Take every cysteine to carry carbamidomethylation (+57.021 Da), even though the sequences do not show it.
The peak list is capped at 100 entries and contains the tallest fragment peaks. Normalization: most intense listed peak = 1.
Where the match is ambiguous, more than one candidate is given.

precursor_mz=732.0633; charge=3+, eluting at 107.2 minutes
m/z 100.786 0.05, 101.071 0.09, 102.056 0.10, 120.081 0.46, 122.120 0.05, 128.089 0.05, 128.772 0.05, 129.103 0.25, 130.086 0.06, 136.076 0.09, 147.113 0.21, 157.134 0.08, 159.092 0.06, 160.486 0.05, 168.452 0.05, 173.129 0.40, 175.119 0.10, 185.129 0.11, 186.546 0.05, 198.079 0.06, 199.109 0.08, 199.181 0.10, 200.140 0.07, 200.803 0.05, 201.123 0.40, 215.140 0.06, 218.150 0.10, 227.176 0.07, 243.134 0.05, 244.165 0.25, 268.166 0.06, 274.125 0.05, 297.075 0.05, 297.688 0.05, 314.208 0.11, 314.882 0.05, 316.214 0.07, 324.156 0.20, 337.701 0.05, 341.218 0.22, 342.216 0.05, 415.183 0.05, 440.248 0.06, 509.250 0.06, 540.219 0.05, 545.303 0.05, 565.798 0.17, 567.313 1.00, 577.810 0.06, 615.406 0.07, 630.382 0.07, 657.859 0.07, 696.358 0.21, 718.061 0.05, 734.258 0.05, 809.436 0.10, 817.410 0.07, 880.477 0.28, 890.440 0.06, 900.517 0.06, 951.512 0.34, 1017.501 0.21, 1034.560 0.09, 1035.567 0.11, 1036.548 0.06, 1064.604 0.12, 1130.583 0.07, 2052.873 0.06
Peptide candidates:
1. [Carbamyl]-GLKNVFDEAILAALEPPEPK, probability 95%
Share of listed intensity explained: 57%; Bond coverage: 11 of 19; Protein match: Cell division control protein 42 homolog (CDC42, P60953); Protein positions: 164-183; Precursor neutral mass: 2193.168 Da
Peak identities: 147.113 y1+; 244.165 y2+; 567.313 y5+; 696.358 y6+; 809.436 y7+; 880.477 y8+; 951.512 y9+; 1064.604 y10+; 342.216 b3+; 817.410 b7+; 1017.501 b9+; 509.250 b9++; 1130.583 b10+; 565.798 b10++; 657.859 b12++; 129.103 y1-H2O+; 130.086 y1-NH3+; 157.134 internal AI-CO; 185.129 internal AI; 199.181 internal IL-CO; 215.140 internal LE-CO; 227.176 internal IL; 243.134 internal LE; 324.156 internal EPP; 102.056 imm E; 120.081 imm F

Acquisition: Source organism: Homo sapiens. Conditions of this sample: material: kidney tissue; method: LC-MS/MS, Q Exactive HF. Cleavage enzyme: trypsin. Precursors were fragmented using HCD.